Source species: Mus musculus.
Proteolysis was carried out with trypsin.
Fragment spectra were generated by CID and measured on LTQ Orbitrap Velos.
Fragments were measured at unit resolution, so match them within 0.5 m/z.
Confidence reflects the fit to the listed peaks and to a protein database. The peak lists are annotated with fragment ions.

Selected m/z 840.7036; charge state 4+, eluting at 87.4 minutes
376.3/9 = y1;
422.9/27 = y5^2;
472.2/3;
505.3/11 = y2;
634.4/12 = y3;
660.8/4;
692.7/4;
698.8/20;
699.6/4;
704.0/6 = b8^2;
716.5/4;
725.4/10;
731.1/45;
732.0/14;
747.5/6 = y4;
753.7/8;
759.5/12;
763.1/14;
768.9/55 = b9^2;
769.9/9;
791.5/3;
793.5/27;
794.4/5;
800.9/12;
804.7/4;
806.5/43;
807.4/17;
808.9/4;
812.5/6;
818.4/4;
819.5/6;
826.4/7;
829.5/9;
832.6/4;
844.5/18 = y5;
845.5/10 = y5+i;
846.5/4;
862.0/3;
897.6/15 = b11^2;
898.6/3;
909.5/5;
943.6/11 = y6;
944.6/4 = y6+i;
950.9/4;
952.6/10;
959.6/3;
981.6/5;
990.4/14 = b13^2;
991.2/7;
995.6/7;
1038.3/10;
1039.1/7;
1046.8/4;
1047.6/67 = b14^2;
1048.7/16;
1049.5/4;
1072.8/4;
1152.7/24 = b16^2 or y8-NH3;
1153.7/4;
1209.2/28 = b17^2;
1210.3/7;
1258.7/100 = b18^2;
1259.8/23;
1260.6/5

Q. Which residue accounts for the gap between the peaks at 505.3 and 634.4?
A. Observed difference: 129.1. Matching residue: glutamate (E). Residue mass: 129.0.

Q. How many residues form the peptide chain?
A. A total of 23 residues.

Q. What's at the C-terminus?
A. K, that is, lysine.

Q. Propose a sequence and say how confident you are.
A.
- [+229.1629]-FTQVDDNK[+229.1629]EEEGENPLLVPLEEK[+229.1629] (99%)

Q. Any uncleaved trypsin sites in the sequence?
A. Yes, 1: after K8.

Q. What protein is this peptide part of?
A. pre-rRNA 2'-O-ribose RNA methyltransferase FTSJ3 (Ftsj3, Q9DBE9), residues 492 to 514.

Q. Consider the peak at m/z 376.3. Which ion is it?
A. m/z 376.3 is assigned as y1, that is, the last residue (K), charge 1+.